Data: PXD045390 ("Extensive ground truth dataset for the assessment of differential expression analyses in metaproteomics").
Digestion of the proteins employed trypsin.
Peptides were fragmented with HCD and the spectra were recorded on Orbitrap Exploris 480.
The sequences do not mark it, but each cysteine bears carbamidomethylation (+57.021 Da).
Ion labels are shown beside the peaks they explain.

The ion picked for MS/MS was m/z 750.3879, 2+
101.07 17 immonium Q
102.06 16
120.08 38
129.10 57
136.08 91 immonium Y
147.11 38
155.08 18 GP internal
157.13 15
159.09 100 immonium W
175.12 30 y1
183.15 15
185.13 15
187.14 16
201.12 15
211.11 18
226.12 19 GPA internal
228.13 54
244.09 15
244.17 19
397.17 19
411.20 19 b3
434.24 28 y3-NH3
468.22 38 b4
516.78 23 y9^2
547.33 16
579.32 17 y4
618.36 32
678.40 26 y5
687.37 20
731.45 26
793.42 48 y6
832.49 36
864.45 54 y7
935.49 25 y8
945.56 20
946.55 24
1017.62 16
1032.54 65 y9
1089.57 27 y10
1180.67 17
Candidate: [Gln->pyro-Glu]-QIWGPAADVQYLR
Probability correct: 99%
Modified residues: cyclisation to pyroglutamate on the N-terminus
Chemical formula: C70H102N18O19
Theoretical neutral mass: 1498.7569 Da
Mass error: +2.9 ppm
Explained intensity: 54%
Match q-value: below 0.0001
Stretches of unproven order: Q1-W3, Q10-L12
Probably mixed in: INEGVDPTKLYALTLAIGMVK [z=3] - y1 (147.11), b2 (228.13), y5 (547.33), y6 (618.36), y7 (731.45), y8 (832.49)